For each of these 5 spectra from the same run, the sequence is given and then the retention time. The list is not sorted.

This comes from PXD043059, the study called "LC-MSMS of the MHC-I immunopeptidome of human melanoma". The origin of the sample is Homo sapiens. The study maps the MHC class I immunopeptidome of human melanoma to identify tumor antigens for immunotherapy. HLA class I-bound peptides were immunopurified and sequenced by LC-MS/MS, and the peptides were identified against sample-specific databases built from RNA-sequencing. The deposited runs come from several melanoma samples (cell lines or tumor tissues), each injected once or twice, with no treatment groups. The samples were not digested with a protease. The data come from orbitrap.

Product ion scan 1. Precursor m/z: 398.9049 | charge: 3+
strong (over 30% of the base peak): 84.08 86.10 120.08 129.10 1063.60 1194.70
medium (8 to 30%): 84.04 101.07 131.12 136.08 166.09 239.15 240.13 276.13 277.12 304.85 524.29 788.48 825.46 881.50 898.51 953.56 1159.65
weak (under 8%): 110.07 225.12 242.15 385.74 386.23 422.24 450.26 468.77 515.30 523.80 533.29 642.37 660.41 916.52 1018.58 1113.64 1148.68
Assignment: LQKKFQKQF (0.99)
Peak labels: Imm-Q-NH3 at 84.04; Imm-K-NH3 at 84.08; Imm-L/I at 86.10; Imm-Q at 101.07; Imm-F at 120.08; y1 at 166.09; b2-NH3 at 225.12; b2 at 242.15; y2-H2O at 276.13; y2-NH3 at 277.12; y3 at 422.24; y7-NH3++ at 468.77; y6 at 825.46; y7 at 953.56; p at 1194.70
RT: 32.1 min

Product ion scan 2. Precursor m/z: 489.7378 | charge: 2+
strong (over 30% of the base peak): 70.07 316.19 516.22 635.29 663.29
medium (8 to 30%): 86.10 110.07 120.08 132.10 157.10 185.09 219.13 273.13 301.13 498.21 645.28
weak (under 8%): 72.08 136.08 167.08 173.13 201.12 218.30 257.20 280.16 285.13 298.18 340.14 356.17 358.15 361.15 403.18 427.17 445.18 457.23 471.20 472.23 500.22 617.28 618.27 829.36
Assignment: HYGSAFPSI (0.99)
Peak labels: Imm-P at 70.07; Imm-L/I at 86.10; Imm-H at 110.07; Imm-F at 120.08; y1 at 132.10; Imm-Y at 136.08; int. PS-CO at 157.10; int. PS-H2O at 167.08; int. PS at 185.09; y2-H2O at 201.12; y2 at 219.13; a2 at 273.13; y3-H2O at 298.18; b2 at 301.13; y3 at 316.19; b3-H2O at 340.14; b3 at 358.15; b4-H2O at 427.17; b4 at 445.18; b5-H2O at 498.21; b5 at 516.22; a6 at 635.29; b6-H2O at 645.28; b6 at 663.29; b8-H2O at 829.36
RT: 71.9 min

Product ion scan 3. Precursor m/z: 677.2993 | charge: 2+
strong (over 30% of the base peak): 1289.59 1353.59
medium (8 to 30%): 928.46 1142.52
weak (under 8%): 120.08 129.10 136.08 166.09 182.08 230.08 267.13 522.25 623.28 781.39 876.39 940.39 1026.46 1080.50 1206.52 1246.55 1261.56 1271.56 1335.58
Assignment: YM(+15.99)DSRRDFTF (0.99)
Peak labels: Imm-F at 120.08; Imm-Y at 136.08; y1 at 166.09; y2 at 267.13; y8++ at 522.25; b7-CH4SO at 876.39; y7 at 928.46; b7 at 940.39; y8-NH3 at 1026.46; p at 1353.59
RT: 58.1 min

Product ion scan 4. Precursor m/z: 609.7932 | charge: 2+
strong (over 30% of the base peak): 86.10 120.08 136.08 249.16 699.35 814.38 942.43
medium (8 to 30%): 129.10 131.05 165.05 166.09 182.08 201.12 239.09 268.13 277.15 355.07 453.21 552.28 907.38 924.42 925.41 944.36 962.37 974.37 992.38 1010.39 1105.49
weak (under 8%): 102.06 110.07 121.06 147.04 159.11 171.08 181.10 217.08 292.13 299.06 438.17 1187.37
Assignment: LYQDFVRDY (0.99)
Peak labels: Imm-L/I at 86.10; Imm-F at 120.08; Imm-Y at 136.08; y1 at 182.08; a2 at 249.16; y4-NH3++ at 268.13; b2 at 277.15; int. YQ at 292.13; y3 at 453.21; y4 at 552.28; y5 at 699.35; y6 at 814.38; y7-H2O at 924.42; y7-NH3 at 925.41; y7 at 942.43; y8 at 1105.49
RT: 72.2 min

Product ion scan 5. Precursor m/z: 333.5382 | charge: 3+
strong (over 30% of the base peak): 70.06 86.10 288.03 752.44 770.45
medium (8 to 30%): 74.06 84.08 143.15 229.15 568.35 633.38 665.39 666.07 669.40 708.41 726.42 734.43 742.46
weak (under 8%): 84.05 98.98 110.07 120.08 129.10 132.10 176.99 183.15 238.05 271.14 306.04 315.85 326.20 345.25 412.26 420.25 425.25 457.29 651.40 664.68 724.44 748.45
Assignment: SPRVKTTPL (0.99)
Peak labels: Imm-P at 70.06; Imm-T at 74.06; Imm-K-NH3 at 84.08; Imm-L/I at 86.10; y1 at 132.10; y2 at 229.15; b6-H2O++ at 326.20; b8-H2O++ at 425.25; b5 at 568.35; b6-H2O at 651.40; b6 at 669.40; a7 at 742.46; b7-H2O at 752.44; b7 at 770.45
RT: 38.2 min